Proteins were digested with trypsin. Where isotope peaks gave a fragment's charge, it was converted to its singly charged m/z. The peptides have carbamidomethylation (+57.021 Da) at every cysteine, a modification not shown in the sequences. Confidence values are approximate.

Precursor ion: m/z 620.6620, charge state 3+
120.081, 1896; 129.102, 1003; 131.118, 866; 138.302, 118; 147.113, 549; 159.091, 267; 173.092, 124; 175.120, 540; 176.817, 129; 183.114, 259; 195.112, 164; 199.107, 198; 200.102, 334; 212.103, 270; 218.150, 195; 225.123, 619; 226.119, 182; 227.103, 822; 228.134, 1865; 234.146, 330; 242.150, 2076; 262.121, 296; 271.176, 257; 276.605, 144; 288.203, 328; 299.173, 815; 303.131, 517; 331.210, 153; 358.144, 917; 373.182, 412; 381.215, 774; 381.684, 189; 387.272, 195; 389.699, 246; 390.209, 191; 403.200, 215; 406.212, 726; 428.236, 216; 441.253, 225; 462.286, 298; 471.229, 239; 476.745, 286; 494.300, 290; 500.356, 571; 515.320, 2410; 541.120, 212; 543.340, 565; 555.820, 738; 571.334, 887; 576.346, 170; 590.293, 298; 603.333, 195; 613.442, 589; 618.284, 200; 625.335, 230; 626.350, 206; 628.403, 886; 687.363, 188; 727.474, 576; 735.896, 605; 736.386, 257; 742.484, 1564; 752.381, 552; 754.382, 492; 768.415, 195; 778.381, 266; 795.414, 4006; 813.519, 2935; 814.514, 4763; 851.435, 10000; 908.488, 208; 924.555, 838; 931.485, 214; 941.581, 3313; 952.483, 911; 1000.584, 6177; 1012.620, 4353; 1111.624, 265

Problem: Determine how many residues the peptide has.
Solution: 16 amino acid residues.

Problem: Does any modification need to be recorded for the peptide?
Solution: No reportable modification.

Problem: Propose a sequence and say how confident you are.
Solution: {"FNKPPPNITPEMLFSK": "99%"}

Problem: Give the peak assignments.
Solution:
147.113  y1
234.146  y2
381.215  y3
494.300  y4
625.335  y5
754.382  y6
851.435  y7
952.483  y8
476.745  y8(2+)
687.363  y12(2+)
735.896  y13(2+)
262.121  b2
390.209  b3
795.414  b7
129.102  y1-H2O
373.182  b3-NH3
778.381  b7-NH3
389.699  b7-NH3(2+)
358.144  int. PEM
406.212  int. PPPN
471.229  int. PEML
120.081  imm F

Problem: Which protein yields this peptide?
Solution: Protein FAM98A (LOC113505056, A0A7E5WRW4, Trichoplusia ni), residues 155 to 170.

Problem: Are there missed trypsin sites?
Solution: There are none.